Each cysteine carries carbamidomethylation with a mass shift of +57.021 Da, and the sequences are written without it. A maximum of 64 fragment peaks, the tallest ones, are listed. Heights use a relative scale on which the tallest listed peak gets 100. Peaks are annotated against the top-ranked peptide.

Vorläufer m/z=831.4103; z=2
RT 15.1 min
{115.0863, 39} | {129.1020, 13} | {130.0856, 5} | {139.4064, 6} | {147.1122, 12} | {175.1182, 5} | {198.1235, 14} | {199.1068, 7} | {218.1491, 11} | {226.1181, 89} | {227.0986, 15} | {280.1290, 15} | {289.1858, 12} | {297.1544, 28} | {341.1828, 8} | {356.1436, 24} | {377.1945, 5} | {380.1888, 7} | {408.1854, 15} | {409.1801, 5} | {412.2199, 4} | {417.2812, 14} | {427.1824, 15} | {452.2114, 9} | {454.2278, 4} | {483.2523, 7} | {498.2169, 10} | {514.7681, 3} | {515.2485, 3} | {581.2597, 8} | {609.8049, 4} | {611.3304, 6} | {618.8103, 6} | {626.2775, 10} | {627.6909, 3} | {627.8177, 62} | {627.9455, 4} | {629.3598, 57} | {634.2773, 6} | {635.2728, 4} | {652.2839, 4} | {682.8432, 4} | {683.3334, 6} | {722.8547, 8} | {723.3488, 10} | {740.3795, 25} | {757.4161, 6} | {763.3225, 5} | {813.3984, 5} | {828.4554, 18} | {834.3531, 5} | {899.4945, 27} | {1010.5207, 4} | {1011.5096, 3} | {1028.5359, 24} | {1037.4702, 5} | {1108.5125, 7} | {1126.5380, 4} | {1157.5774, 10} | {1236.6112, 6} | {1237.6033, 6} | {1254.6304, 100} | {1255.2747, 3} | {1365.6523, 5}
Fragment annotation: y12 1254.6304 | internal-PQ 226.1181 | y12^2+ 627.8177 | y6 629.3598 | internal-APQ 297.1544 | y9 899.4945 | y14^2+ 740.3795 | internal-PEE 356.1436 | y10 1028.5359 | y8 828.4554 | internal-PEEA 427.1824 | b3 280.1290 | b4 408.1854 | y4 417.2812 | internal-PQ-CO 198.1235 | y1-H2O 129.1020 | y3 289.1858 | y1 147.1122 | y2 218.1491 | internal-PEEAA 498.2169 | y11 1157.5774 | internal-PEEAAQ 626.2775 | internal-PQPE 452.2114 | internal-PDK 341.1828 | internal-PDKAA 483.2523 | a4 380.1888 | y7 757.4161 | y12-H2O^2+ 618.8103 | y12-NH3 1237.6033 | y13-NH3^2+ 683.3334 | b6 634.2773 | y12-H2O 1236.6112 | b8 834.3531 | y1-NH3 130.0856 | y13-NH3 1365.6523 | b7 763.3225 | y13-H2O^2+ 682.8432 | internal-PDKA 412.2199 | y10-H2O 1010.5207 | y10^2+ 514.7681 | y10-NH3 1011.5096
Top hit: [Gln->pyro-Glu]-QAPQPEEAAQPDKAAK (firm, 99%)
PTMs: cyclisation to pyroglutamate on the N-terminus
Molecular formula: C71H112N20O26
Calculated monoisotopic mass: 1660.8057 Da
Observed mass: 1660.806 Da
Residues the ladder does not order: Q1-A2, P11-D12

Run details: Recorded for this sample: organism: human gut metagenome; material: feces (ex vivo cultured gut microbiota). The protease used was trypsin. Mass spectrometer: Orbitrap Exploris 480. Fragmentation method: HCD.